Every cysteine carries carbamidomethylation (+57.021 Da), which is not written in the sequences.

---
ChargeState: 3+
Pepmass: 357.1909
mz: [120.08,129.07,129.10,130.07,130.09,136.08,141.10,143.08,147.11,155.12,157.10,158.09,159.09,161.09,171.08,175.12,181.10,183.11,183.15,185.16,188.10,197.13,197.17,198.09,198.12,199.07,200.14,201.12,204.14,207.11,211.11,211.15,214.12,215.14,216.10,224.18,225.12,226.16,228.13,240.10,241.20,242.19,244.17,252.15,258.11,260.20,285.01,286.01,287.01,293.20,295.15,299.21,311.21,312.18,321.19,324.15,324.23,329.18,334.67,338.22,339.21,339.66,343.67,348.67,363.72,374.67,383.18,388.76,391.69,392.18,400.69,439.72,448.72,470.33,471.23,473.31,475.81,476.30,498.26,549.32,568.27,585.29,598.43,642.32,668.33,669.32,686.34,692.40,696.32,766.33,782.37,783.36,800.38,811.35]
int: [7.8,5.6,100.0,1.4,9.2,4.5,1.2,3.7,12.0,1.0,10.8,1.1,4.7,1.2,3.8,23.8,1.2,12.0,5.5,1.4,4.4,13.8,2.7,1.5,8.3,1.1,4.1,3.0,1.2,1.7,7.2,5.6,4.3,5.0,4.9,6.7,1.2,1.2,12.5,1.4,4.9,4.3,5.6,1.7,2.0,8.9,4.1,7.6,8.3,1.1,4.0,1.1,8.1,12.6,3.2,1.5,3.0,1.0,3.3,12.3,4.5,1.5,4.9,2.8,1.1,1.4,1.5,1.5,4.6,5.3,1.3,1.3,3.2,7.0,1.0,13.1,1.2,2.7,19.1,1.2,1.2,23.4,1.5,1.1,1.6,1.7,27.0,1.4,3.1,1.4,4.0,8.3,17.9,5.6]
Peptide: GVLNTSWHR 0.99
Chemical formula: C47H72N16O13 | Calculated mass: 1068.5465 Da | Mass error: +4.1 ppm | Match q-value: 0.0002 | Observed mass: 1068.551 Da
What each peak is: 175.12 -> y1 | 312.18 -> y2 | 498.26 -> y3 | 585.29 -> y4 | 686.34 -> y5 | 343.67 -> y5++ | 800.38 -> y6 | 400.69 -> y6++ | 157.10 -> b2 | 158.09 -> y1-NH3 | 295.15 -> y2-NH3 | 568.27 -> y4-NH3 | 668.33 -> y5-H2O | 669.32 -> y5-NH3 | 334.67 -> y5-H2O++ | 782.37 -> y6-H2O | 783.36 -> y6-NH3 | 391.69 -> y6-H2O++ | 392.18 -> y6-NH3++ | 448.72 -> y7-NH3++ | 129.10 -> a2 | 242.19 -> a3 | 188.10 -> int. NT-CO | 198.09 -> int. NT-H2O | 200.14 -> int. LN-CO | 216.10 -> int. NT | 228.13 -> int. LN | 324.15 -> int. WH | 329.18 -> int. LNT | 159.09 -> imm(W)

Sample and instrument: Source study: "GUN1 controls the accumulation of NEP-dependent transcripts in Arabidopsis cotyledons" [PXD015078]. Species of origin: Arabidopsis thaliana. Experimental condition: strain: Col-0; genotype: wild type; material: seedlings (cotyledons); treatment: none (no lincomycin); time: 6 days after sowing; extract: soluble protein fraction. Protease used: trypsin. Acquired on Q Exactive.